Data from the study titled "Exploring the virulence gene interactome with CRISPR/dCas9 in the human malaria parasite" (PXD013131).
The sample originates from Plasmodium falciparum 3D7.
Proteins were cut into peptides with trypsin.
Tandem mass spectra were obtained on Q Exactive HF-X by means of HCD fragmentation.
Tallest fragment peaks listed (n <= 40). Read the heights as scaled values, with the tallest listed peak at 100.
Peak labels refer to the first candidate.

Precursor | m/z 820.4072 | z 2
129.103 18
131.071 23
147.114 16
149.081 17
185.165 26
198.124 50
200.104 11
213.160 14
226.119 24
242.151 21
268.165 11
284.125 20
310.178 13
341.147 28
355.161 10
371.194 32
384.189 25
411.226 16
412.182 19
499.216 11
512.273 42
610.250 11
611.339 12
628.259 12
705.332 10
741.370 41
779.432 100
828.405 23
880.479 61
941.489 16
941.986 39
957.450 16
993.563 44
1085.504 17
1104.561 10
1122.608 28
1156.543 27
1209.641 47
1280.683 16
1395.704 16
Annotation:
741.37	y7
828.41	y8
957.45	y9
1085.50	y10
1156.54	y11
242.15	b2
371.19	b3
Call: LQEIAQESPPGSMPR (prob. 0.99)
Mods: none; Calculated mass: 1638.8036 Da; Error: -2.3 ppm; Share of listed intensity explained: 18%; Backbone bonds with an ion: 7 of 14; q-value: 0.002; Organism: Plasmodium falciparum; Measured neutral mass: 1638.800 Da; Order not fixed by the main ion series: L1-Q2, P9-R15